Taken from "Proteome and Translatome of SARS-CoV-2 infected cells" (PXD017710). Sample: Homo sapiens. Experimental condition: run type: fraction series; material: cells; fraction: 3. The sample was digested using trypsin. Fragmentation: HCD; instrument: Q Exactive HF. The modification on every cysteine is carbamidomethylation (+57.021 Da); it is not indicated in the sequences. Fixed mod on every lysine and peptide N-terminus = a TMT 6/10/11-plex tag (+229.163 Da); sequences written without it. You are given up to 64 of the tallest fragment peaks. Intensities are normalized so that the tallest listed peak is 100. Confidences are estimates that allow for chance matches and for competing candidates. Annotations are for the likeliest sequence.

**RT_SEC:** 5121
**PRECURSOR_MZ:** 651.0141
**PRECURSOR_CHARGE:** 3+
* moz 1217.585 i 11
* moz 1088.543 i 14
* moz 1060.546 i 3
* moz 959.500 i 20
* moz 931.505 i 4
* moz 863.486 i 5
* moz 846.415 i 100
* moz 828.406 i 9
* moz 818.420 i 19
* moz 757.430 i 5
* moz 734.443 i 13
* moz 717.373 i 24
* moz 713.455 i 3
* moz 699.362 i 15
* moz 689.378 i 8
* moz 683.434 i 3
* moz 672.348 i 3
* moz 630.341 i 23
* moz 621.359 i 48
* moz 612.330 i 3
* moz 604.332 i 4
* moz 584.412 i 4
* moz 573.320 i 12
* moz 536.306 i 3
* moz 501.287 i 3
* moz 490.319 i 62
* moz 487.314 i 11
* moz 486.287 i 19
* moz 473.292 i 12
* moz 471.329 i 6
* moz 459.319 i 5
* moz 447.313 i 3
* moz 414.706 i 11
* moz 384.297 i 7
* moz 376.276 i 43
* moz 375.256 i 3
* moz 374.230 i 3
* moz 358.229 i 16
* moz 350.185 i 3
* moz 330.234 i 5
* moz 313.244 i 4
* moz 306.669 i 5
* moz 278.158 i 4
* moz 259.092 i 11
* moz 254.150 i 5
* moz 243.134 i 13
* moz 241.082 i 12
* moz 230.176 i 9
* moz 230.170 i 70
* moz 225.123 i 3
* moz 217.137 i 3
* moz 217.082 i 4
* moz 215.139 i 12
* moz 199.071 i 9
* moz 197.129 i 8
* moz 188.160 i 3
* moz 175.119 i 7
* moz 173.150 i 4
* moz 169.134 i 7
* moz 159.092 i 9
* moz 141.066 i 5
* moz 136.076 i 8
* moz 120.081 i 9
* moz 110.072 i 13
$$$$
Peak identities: {"y1 +K": 376.276, "y2 +N": 490.319, "y3 +M": 621.359, "y4 +L": 734.443, "y5 +E": 863.486, "b1 +Q": 358.229, "b2 +Q": 486.287, "b3 +S": 573.320, "b4 +G": 630.341, "b5 +S": 717.373, "b6 +E": 846.415, "b7 +L": 959.500, "b8 +E": 1088.543, "b9 +E": 1217.585, "y2-NH3": 473.292, "y3-NH3": 604.332, "b4-H2O": 612.330, "b5-H2O": 699.362, "b6-H2O": 828.406, "a1": 330.234, "a5": 689.378, "a6": 818.420, "a7": 931.505, "a8": 1060.546, "int SE-H2O": 199.071, "int EL-CO": 215.139, "int SE": 217.082, "int EL-H2O": 225.123, "int EE-H2O": 241.082, "int EL": 243.134, "int EE": 259.092, "whole tag": 230.170}
Match: QQSGSELEELMNK, probability 99%
PTMs: only the fixed ones | Formula: C76[13C]8H141N19[15N]2O29S | Calculated monoisotopic mass: 1950.0134 Da | Bond coverage: 12 of 12 | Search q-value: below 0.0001 | Protein match: Epidermal growth factor receptor kinase substrate 8-like protein 2 (EPS8L2, Q9H6S3) | Species: Homo sapiens | Stretches of unproven order: none